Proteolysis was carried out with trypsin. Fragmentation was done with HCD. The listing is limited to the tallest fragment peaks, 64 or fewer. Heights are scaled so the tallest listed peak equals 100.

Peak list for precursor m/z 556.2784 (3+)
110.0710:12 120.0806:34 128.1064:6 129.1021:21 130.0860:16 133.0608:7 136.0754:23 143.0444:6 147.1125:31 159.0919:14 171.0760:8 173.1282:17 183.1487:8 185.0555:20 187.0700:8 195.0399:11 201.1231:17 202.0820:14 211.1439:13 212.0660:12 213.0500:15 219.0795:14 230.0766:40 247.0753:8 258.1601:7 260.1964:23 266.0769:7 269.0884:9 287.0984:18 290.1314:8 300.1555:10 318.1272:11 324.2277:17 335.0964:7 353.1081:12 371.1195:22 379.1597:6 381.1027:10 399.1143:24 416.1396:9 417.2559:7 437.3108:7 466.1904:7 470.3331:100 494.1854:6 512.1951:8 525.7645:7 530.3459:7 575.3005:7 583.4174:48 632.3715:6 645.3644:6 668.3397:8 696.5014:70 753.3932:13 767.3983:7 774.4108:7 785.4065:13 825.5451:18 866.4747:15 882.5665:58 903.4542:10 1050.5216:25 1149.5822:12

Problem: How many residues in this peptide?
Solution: 14 amino acid residues.

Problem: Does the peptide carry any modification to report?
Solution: No, none.

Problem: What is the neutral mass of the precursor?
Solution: 1665.813 Da, obtained as 3 × (m/z − 1.00728).

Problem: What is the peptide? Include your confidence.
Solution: VTMWVFEEDIGGRK - 99%

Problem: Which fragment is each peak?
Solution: 120.0806 -> imm. F, 129.1021 -> y1-H2O, 130.0860 -> y1-NH3, 147.1125 -> y1, 159.0919 -> imm. W, 173.1282 -> a2, 201.1231 -> b2, 417.2559 -> y4, 525.7645 -> y9²⁺, 530.3459 -> y5, 575.3005 -> y10²⁺, 645.3644 -> y6, 668.3397 -> y11²⁺, 774.4108 -> y7, 903.4542 -> y8, 1050.5216 -> y9, 1149.5822 -> y10
Another precursor seems to contribute: DNGELLPILK (2+), giving 230.0766 -> b2, 260.1964 -> y2, 287.0984 -> b3, 416.1396 -> b4, 470.3331 -> y4, 583.4174 -> y5, 696.5014 -> y6, 825.5451 -> y7, 882.5665 -> y8